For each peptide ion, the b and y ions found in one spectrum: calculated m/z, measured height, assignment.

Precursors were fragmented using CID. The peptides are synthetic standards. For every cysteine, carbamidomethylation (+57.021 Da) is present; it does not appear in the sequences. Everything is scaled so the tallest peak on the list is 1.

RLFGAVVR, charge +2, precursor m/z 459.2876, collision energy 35
175.1190:0.79 <y_1+>
270.1924:0.07 <b_2+>
273.1634:0.02 <b_5++>
274.1874:0.05 <y_2+>
372.2318:0.05 <b_7++>
373.2558:0.05 <y_3+>
381.2371:0.02 <y_7++>
417.2609:0.03 <b_3+>
444.2929:0.84 <y_4+>
474.2823:0.69 <b_4+>
501.3144:0.20 <y_5+>
545.3195:0.26 <b_5+>
644.3879:0.97 <b_6+>
648.3828:0.57 <y_6+>
743.4563:1.00 <b_7+>
761.4669:0.66 <y_7+>

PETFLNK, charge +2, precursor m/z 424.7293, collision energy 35
147.1128:0.07 <y_1+>
227.1026:0.38 <b_2+>
261.1557:0.09 <y_2+>
328.1503:0.10 <b_3+>
374.2398:0.08 <y_3+>
376.2029:0.01 <y_6++>
475.2187:0.06 <b_4+>
521.3082:0.15 <y_4+>
588.3028:0.08 <b_5+>
622.3559:1.00 <y_5+>
702.3457:0.06 <b_6+>
751.3985:0.26 <y_6+>

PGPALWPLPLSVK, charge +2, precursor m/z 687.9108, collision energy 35
252.1343:0.02 <b_3+>
323.1714:0.19 <b_4+>
333.2133:0.03 <y_3+>
436.2554:0.35 <b_5+>
446.2973:0.02 <y_4+>
470.2867:0.01 <y_8++>
526.8288:0.03 <y_9++>
543.3501:0.17 <y_5+>
610.8737:0.20 <y_11++>
622.3348:0.50 <b_6+>
639.3845:0.04 <y_12++>
656.4341:0.06 <y_6+>
719.3875:0.02 <b_7+>
753.4869:1.00 <y_7+>
832.4716:0.10 <b_8+>
929.5244:0.05 <b_9+>
939.5662:0.93 <y_8+>
1042.6084:0.04 <b_10+>
1052.6503:0.18 <y_9+>
1123.6874:0.02 <y_10+>
1129.6405:0.02 <b_11+>
1220.7401:0.02 <y_11+>
1228.7089:0.03 <b_12+>

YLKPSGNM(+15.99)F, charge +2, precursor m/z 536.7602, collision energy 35
166.0863:0.03 <y_1+>
277.1547:0.31 <b_2+>
313.1216:0.06 <y_2+>
380.7030:0.01 <b_7++>
398.6866:0.01 <y_7++>
405.2496:0.16 <b_3+>
427.1646:0.02 <y_3+>
454.2207:0.47 <b_8++>
484.1860:0.03 <y_4+>
571.2181:0.02 <y_5+>
589.3344:0.04 <b_5+>
646.3559:0.03 <b_6+>
668.2708:0.92 <y_6+>
760.3988:0.09 <b_7+>
796.3658:1.00 <y_7+>
907.4342:0.10 <b_8+>
909.4499:0.04 <y_8+>

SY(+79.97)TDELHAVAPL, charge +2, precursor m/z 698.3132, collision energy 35
229.1547:0.28 <y_2+>
300.1918:0.16 <y_3+>
331.0690:0.02 <b_2+>
547.1436:0.01 <b_4+>
584.2396:0.04 <b_10++>
607.3562:0.04 <y_6+>
632.7659:0.11 <b_11++>
654.7972:0.02 <y_11++>
676.1862:0.04 <b_5+>
720.4403:0.02 <y_7+>
789.2703:0.01 <b_6+>
849.4828:0.01 <y_8+>
926.3292:0.02 <b_7+>
964.5098:0.02 <y_9+>
997.3663:0.01 <b_8+>
1065.5575:0.04 <y_10+>
1096.4347:0.46 <b_9+>
1167.4718:1.00 <b_10+>

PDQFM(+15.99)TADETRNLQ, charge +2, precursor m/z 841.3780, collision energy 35
260.1605:0.02 <y_2+>
341.1456:0.21 <b_3+>
374.2034:0.02 <y_3+>
488.2140:0.13 <b_4+>
524.2569:0.03 <y_9++>
530.3045:0.26 <y_4+>
597.7746:0.03 <y_10++>
631.3522:0.52 <y_5+>
635.2494:0.15 <b_5+>
654.7799:0.20 <b_11++>
671.3088:0.05 <y_11++>
711.8013:0.53 <b_12++>
735.3381:0.15 <y_12++>
736.2971:0.20 <b_6+>
760.3948:0.73 <y_6+>
768.3434:1.00 <b_13++>
792.8516:0.06 <y_13++>
807.3342:0.11 <b_7+>
875.4218:0.65 <y_7+>
922.3611:0.40 <b_8+>
946.4589:0.52 <y_8+>
1047.5065:0.74 <y_9+>
1051.4037:0.13 <b_9+>
1152.4514:0.07 <b_10+>
1194.5419:0.39 <y_10+>
1308.5525:0.16 <b_11+>
1341.6104:0.24 <y_11+>
1422.5955:0.07 <b_12+>
1469.6689:0.02 <y_12+>
1535.6794:0.12 <b_13+>
1584.6959:0.02 <y_13+>

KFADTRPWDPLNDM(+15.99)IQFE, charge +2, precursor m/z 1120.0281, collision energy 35
423.1874:0.04 <y_3+>
462.2347:0.30 <b_4+>
536.2715:0.04 <y_4+>
559.2749:0.07 <b_9++>
563.2824:0.01 <b_5+>
683.3069:0.12 <y_5+>
719.3835:0.24 <b_6+>
721.3647:0.01 <b_12++>
778.8782:0.01 <b_13++>
798.3339:0.03 <y_6+>
816.4363:0.03 <b_7+>
838.8905:0.03 <y_13++>
852.3959:0.04 <b_14++>
889.4143:0.04 <y_14++>
908.9380:0.18 <b_15++>
912.3768:0.07 <y_7+>
946.9278:0.03 <y_15++>
972.9673:0.42 <b_16++>
982.4464:0.11 <y_16++>
1002.5156:0.28 <b_8+>
1025.4608:0.05 <y_8+>
1046.5015:1.00 <b_17++>
1055.9806:0.85 <y_17++>
1122.5135:0.26 <y_9+>
1237.5405:0.04 <y_10+>
1327.6793:0.11 <b_11+>
1423.6199:0.01 <y_11+>
1441.7223:0.08 <b_12+>
1520.6726:0.11 <y_12+>
1556.7493:0.19 <b_13+>
1676.7737:0.01 <y_13+>
1703.7847:0.03 <b_14+>
1777.8214:0.34 <y_14+>
1816.8687:0.04 <b_15+>
1963.8855:0.01 <y_16+>